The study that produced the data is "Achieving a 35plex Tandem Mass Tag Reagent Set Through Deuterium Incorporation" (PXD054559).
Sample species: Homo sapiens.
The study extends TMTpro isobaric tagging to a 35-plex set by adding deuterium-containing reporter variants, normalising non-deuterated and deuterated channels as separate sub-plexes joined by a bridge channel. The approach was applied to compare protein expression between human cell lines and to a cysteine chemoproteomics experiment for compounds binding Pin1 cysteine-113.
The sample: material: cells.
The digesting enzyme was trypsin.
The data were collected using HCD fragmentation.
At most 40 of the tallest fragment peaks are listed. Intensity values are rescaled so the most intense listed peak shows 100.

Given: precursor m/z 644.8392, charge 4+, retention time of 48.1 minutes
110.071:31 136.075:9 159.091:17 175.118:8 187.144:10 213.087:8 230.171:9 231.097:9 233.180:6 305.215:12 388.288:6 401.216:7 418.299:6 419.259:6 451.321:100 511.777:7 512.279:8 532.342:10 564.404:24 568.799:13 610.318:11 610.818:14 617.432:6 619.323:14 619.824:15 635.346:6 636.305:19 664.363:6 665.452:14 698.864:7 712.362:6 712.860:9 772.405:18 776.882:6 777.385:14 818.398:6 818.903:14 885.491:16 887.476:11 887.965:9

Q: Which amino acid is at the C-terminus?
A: The residue is lysine (K).

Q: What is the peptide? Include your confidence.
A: [TMTpro]-GWSHIHNTWETEETLK[TMTpro] (near certain)

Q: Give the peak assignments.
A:
y1	451.321
y2	564.404
y3	665.452
b3	635.346
b4	772.405
b5	885.491
b6²⁺	511.777
b7²⁺	568.799
b8²⁺	619.323
b9²⁺	712.362
b10²⁺	776.882
b8-H2O²⁺	610.318
b11-H2O²⁺	818.398
internal ET-H2O	213.087
internal ET	231.097
Imm-H	110.071
Imm-W	159.091
intact tag	305.215
b6²⁺+i	512.279
b8-H2O²⁺+i	610.818
b8²⁺+i	619.824
b9²⁺+i	712.860